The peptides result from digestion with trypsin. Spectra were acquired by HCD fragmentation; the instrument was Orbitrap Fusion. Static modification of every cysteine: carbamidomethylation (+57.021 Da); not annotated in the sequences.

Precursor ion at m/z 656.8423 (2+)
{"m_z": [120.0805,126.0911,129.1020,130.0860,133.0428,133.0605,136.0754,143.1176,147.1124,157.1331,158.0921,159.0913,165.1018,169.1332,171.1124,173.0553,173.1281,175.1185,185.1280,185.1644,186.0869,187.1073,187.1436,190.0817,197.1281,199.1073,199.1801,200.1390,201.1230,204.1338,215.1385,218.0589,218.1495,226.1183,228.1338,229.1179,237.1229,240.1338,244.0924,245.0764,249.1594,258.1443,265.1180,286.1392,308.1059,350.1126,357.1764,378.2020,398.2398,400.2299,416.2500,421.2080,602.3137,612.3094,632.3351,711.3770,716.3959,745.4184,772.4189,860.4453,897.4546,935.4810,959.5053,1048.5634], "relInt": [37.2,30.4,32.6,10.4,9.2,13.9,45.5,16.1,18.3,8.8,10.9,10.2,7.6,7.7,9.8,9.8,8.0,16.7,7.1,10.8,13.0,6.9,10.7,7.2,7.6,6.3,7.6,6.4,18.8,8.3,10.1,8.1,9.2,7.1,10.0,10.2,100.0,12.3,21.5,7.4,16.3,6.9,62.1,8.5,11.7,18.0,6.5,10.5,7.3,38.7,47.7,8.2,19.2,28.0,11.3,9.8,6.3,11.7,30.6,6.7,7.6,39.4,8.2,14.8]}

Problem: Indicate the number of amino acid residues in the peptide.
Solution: 12 residues long.

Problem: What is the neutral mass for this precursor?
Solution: It is 1311.670 Da, since (m/z − 1.00728) × 2 gives that value.

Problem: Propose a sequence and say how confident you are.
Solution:
1. TYIYGIGEPTAK | firm, 99%

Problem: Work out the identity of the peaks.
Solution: 147.1124: y1, 218.1495: y2, 416.2500: y4, 602.3137: y6, 772.4189: y8, 935.4810: y9, 1048.5634: y10, 265.1180: b2, 378.2020: b3, 711.3770: b6, 129.1020: y1-H2O, 130.0860: y1-NH3, 200.1390: y2-H2O, 201.1230: y2-NH3, 398.2398: y4-H2O, 237.1229: a2, 143.1176: GI-CO internal, 171.1124: GI internal, 199.1073: PT internal, 228.1338: GIG internal, 357.1764: GIGE internal, 136.0754: Imm-Y

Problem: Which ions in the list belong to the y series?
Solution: y1, y2, y4, y6, y8, y9 and y10.

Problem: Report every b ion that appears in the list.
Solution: b2, b3 and b6.

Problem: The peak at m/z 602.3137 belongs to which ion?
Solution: The peak at m/z 602.3137 comes from y6, that is, the last 6 residues (GEPTAK), charge 1+.

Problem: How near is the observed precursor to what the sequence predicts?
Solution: Calculated m/z 656.8428 implies an error of -0.8 ppm.